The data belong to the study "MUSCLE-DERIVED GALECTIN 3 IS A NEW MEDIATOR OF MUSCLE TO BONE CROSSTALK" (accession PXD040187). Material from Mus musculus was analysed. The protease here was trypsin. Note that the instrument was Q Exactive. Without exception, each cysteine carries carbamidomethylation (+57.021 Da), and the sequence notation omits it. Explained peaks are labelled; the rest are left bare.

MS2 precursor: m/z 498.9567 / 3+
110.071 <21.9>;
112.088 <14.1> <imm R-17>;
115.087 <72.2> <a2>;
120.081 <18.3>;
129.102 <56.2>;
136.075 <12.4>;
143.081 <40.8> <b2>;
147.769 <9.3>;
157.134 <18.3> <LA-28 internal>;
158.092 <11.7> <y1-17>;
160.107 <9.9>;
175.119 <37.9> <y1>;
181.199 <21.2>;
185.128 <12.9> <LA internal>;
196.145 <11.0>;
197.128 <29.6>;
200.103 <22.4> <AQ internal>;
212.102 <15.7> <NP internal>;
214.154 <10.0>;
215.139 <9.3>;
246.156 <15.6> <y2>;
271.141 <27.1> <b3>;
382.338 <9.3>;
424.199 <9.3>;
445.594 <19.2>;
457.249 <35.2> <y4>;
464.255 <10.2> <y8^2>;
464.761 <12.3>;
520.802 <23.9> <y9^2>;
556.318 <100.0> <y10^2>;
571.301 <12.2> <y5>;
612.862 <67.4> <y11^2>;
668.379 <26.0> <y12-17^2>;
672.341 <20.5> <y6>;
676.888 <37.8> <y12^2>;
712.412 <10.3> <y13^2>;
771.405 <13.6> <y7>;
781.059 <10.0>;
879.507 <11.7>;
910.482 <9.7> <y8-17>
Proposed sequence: AAQLAIRVTNPNAR
Est. probability: 0.99
Modifications: none
Elemental formula: C63H111N23O19
Monoisotopic mass: 1493.8427 Da
Precursor mass error: +3.7 ppm
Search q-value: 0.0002
Observed mass: 1493.848 Da